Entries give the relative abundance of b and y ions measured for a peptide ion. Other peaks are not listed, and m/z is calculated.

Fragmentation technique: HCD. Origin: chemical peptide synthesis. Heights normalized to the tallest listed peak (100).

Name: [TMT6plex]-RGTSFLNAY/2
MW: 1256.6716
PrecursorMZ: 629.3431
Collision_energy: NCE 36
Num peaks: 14
182.081 19 y1
253.118 8 y2
316.190 6 b4²⁺
367.161 1 y3
386.271 4 b1
389.724 24 b5²⁺
446.266 33 b6²⁺
503.288 100 b7²⁺
538.806 12 b8²⁺
631.372 6 b4
778.441 30 b5
891.525 20 b6
1005.568 25 b7
1076.605 3 b8

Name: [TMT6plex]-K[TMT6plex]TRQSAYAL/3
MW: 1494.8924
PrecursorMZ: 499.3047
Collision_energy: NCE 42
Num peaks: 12
132.102 76 y1
203.139 31 y2
294.218 3 b1²⁺
344.742 4 b2²⁺
422.792 21 b3²⁺
486.821 8 b4²⁺
530.337 51 b5²⁺
565.856 100 b6²⁺
587.428 3 b1
647.388 62 b7²⁺
682.906 7 b8²⁺
909.479 3 y8

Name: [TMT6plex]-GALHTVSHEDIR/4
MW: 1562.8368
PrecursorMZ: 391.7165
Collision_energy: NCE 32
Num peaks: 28
175.119 21 y1
287.192 8 b1
288.203 100 y2
304.690 16 b4²⁺
335.169 12 y5²⁺
344.864 1 b8³⁺
355.213 18 b5²⁺
358.229 63 b2
365.184 6 y9³⁺
378.685 14 y6²⁺
403.230 19 y3
404.748 2 b6²⁺
426.221 2 b10³⁺
426.558 2 y11³⁺
428.220 3 y7²⁺
448.264 8 b7²⁺
471.313 66 b3
478.743 5 y8²⁺
532.273 25 y4
547.273 1 y9²⁺
608.372 4 b4
669.331 6 y5
709.419 2 b5
756.363 21 y6
808.488 1 b6
855.432 3 y7
895.520 1 b7
956.480 2 y8

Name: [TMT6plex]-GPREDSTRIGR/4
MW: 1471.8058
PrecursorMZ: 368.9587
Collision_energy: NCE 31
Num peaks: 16
175.119 7 y1
232.140 12 y2
251.166 2 y4²⁺
270.676 4 b3²⁺
287.192 11 b1
301.690 100 y5²⁺
335.198 1 b4²⁺
345.206 26 y6²⁺
376.870 6 b8³⁺
392.711 23 b5²⁺
396.214 2 y10³⁺
402.720 11 y7²⁺
433.572 3 b10³⁺
436.227 80 b6²⁺
467.241 9 y8²⁺
486.751 5 b7²⁺

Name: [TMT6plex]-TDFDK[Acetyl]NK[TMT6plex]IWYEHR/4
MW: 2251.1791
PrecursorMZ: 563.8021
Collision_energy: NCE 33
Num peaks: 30
156.593 1 y2²⁺
175.119 21 y1
302.646 5 y4²⁺
312.178 39 y2
331.218 4 b1
395.685 11 y5²⁺
439.727 10 b5²⁺
441.220 20 y3
446.245 37 b2
450.587 50 b7³⁺
452.227 3 y6²⁺
496.748 5 b6²⁺
515.623 2 y9³⁺
550.308 9 b9³⁺
593.313 23 b3
604.284 75 y4
630.856 26 y7²⁺
675.377 100 b7²⁺
687.878 41 y8²⁺
693.363 8 b12³⁺
708.340 43 b4
731.919 39 b8²⁺
772.930 8 y9²⁺
790.363 87 y5
824.959 3 b9²⁺
830.444 3 y10²⁺
878.446 10 b5
903.447 21 y6
906.490 1 b10²⁺
992.489 2 b6

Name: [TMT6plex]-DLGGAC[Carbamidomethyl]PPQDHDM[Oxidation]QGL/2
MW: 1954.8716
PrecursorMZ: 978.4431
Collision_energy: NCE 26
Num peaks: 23
345.197 21 b1
458.281 10 b2
464.217 15 y4
515.303 7 b3
579.244 5 y5
643.361 14 b5
689.325 12 b11²⁺
716.303 24 y6
746.838 25 b12²⁺
803.392 100 b6
820.356 40 b13²⁺
831.330 10 y7
884.385 57 b14²⁺
900.445 5 b7
912.896 22 b15²⁺
959.389 3 y8
1056.442 7 y9
1125.556 9 b9
1153.494 51 y10
1240.583 20 b10
1313.525 6 y11
1377.642 6 b11
1492.669 6 b12

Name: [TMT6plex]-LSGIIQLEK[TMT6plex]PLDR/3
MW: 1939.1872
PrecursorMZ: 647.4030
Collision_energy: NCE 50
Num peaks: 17
175.119 88 y1
290.146 7 y2
343.254 28 b1
403.230 2 y3
429.274 5 y5²⁺
430.286 28 b2
487.308 100 b3
500.283 29 y4
600.392 64 b4
713.476 16 b5
841.534 15 b6
857.541 5 y5
954.619 2 b7
986.583 2 y6
1083.661 2 b8
1099.667 3 y7
1227.726 2 y8

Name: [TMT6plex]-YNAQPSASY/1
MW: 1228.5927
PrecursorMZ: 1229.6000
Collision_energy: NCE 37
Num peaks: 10
182.081 1 y1
269.113 5 y2
393.234 42 b1
507.276 100 b2
524.235 6 y5
578.314 79 b3
706.372 73 b4
803.425 2 b5
890.457 9 b6
961.494 3 b7

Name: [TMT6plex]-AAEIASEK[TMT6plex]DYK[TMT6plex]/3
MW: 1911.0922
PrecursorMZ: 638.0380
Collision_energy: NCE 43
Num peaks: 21
301.207 64 b1
372.244 40 b2
376.276 44 y1
501.287 100 b3
506.316 9 y4²⁺
539.339 78 y2
614.371 39 b4
629.874 2 b8²⁺
649.871 7 y7²⁺
654.366 17 y3
685.408 24 b5
687.387 16 b9²⁺
706.414 6 y8²⁺
768.919 3 b10²⁺
770.935 2 y9²⁺
772.440 8 b6
806.453 6 y10²⁺
901.483 7 b7
1011.624 2 y4
1227.698 4 y6
1298.736 3 y7

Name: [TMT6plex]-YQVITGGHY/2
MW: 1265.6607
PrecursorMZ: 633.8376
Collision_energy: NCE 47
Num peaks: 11
319.140 11 y2
376.162 1 y3
393.234 38 b1
433.183 1 y4
521.292 100 b2
534.231 2 y5
620.361 48 b3
733.445 13 b4
834.492 5 b5
891.514 4 b6
948.535 2 b7

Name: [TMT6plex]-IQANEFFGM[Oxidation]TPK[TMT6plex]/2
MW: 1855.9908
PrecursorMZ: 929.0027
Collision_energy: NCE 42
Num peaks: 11
343.254 51 b1
376.276 22 y1
471.313 46 b2
473.328 100 y2
542.350 14 b3
574.376 7 y3
656.393 11 b4
785.435 15 b5
932.504 6 b6
1079.572 2 b7
1136.594 2 b8

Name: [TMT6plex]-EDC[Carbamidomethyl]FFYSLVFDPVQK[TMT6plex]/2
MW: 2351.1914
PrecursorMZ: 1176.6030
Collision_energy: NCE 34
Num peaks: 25
359.213 5 b1
376.276 17 y1
474.240 19 b2
504.334 18 y2
603.403 3 y3
634.270 9 b3
700.456 100 y4
781.339 14 b4
815.482 9 y5
928.407 21 b5
962.551 13 y6
1061.619 7 y7
1091.471 16 b6
1174.703 4 y8
1178.503 15 b7
1261.735 7 y9
1291.587 13 b8
1390.655 15 b9
1424.799 5 y10
1537.724 5 b10
1571.867 3 y11
1652.750 29 b11
1718.936 1 y12
1848.872 1 b13
1878.966 2 y13

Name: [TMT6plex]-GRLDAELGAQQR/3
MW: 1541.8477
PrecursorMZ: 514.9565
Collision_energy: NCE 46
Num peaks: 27
175.119 52 y1
222.150 41 b2²⁺
278.692 4 b3²⁺
303.178 11 y2
336.206 100 b4²⁺
371.724 9 b5²⁺
431.236 9 y3
436.245 49 b6²⁺
443.293 7 b2
492.787 14 b7²⁺
502.273 10 y4
521.298 54 b8²⁺
556.377 2 b3
556.817 8 b9²⁺
559.295 59 y5
620.846 4 b10²⁺
671.404 9 b4
672.379 32 y6
742.441 4 b5
801.421 11 y7
871.484 8 b6
872.458 27 y8
984.568 1 b7
987.485 7 y9
1041.589 9 b8
1100.569 4 y10
1112.626 2 b9

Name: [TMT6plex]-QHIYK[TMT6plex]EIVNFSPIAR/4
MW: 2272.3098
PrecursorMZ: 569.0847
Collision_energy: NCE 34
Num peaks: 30
120.081 45 imm(F)
175.119 34 y1
228.650 16 y4²⁺
246.156 9 y2
248.147 21 b2²⁺
272.166 4 y5²⁺
304.690 21 b3²⁺
358.229 16 b1
359.240 11 y3
376.903 25 b5³⁺
386.221 7 b4²⁺
419.917 100 b6³⁺
456.293 55 y4
457.611 20 b7³⁺
490.634 9 b8³⁺
495.288 77 b2
528.648 14 b9³⁺
543.325 41 y5
564.850 20 b5²⁺
577.671 4 b10³⁺
608.372 14 b3
629.371 54 b6²⁺
685.913 23 b7²⁺
690.393 27 y6
735.448 27 b8²⁺
751.948 7 y11²⁺
771.435 18 b4
804.436 45 y7
833.480 14 y12²⁺
903.505 18 y8